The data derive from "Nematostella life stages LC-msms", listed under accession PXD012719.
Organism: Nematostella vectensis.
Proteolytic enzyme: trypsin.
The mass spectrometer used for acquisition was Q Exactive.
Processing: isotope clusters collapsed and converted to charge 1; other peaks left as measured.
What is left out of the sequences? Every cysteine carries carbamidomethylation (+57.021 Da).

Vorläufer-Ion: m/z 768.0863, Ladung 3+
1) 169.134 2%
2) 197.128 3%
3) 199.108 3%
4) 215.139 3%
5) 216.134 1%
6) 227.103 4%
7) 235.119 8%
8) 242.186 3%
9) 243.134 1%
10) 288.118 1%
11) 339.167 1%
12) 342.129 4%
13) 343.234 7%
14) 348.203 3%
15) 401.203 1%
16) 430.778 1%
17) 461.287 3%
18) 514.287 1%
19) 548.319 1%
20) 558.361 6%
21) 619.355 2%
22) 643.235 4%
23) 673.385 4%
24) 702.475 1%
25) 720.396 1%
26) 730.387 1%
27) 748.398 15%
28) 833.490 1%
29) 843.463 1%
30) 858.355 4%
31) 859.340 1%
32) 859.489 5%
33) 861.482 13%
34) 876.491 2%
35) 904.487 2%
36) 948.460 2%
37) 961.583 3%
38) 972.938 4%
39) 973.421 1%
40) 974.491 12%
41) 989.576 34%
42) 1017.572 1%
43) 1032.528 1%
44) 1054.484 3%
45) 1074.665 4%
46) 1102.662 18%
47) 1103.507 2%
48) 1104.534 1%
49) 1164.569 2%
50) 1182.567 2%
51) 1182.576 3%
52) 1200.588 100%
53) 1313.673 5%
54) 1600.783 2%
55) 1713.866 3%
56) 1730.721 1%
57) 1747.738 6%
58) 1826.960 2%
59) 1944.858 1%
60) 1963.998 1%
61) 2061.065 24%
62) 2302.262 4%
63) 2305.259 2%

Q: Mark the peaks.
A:
y3 +PVK	343.234
y5 +SK	558.361
y6 +D	673.385
y8 +DW	974.491
y10 +PE	1200.588
y11 +I	1313.673
y14 +SAE	1600.783
y15 +L	1713.866
y16 +L	1826.960
y17 +H	1963.998
y18 +P	2061.065
y19(3+) +K	730.387
b2 +LK	242.186
b9	989.576
b10 +I	1102.662
y10-H2O	1182.576
a9	961.583
a10	1074.665
internal PV-CO	169.134
internal PV	197.128
internal PE-CO	199.108
internal EI-CO	215.139
internal SK	216.134
internal PE	227.103
internal PH	235.119
internal EI	243.134
internal SAE	288.118
internal PED	342.129
internal PHL	348.203
internal LSAE	401.203
internal PHLL	461.287
internal PHLLS	548.319
internal PHLLSA	619.355
internal PEDWD	643.235

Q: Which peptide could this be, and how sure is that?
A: LKPHLLSAEIPEDWDSKPVK
P(correct): 99%